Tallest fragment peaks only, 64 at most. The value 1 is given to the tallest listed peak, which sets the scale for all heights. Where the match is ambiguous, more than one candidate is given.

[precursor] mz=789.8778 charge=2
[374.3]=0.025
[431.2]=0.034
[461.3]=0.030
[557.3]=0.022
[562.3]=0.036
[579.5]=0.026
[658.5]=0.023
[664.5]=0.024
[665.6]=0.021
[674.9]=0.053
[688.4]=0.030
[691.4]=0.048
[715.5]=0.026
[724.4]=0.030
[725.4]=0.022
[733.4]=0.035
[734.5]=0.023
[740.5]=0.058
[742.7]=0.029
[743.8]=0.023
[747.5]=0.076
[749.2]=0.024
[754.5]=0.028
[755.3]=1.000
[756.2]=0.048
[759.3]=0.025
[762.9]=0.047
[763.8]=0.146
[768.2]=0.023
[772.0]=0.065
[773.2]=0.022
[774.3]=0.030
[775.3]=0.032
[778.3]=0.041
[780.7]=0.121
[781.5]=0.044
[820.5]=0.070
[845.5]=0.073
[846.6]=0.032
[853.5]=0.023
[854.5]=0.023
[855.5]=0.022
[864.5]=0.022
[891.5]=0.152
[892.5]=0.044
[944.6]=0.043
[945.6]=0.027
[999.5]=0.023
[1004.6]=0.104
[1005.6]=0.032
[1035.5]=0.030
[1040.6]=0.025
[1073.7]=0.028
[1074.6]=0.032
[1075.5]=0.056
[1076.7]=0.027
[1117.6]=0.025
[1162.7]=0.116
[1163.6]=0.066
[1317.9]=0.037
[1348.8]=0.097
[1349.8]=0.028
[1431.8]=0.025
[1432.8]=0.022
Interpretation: VMN(+0.98)ASALAEEMGNLK - 0.95
Mass error: -1.2 ppm
Intensity explained: 32%
Cleavages seen: 10 of 14
Neutral mass: 1577.741 Da
Fragment assignments: 374.3 y_3; 431.2 y_4; 557.3 b_6-H2O; 562.3 y_5; 674.9 y_13^2+; 688.4 b_7; 691.4 y_6; 780.7 precursor-H2O^2+; 820.5 y_7; 891.5 y_8; 892.5 y_8 isotope; 999.5 b_10-H2O; 1004.6 y_9; 1005.6 y_9 isotope; 1075.5 y_10; 1076.7 y_10 isotope; 1162.7 y_11; 1163.6 y_11 isotope; 1348.8 y_13; 1349.8 y_13 isotope

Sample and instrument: Origin (species): Eubacterium limosum. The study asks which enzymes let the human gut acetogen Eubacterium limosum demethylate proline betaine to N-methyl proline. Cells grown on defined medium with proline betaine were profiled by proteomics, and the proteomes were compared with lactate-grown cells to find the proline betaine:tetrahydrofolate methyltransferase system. Sample details: strain: ATCC 8486; material: cells; medium: defined medium with 50 mM proline betaine; treatment: growth substrate proline betaine. Cleavage enzyme: trypsin. Data were collected on Orbitrap Fusion. The fragment scans are low resolution (about ±0.5 m/z).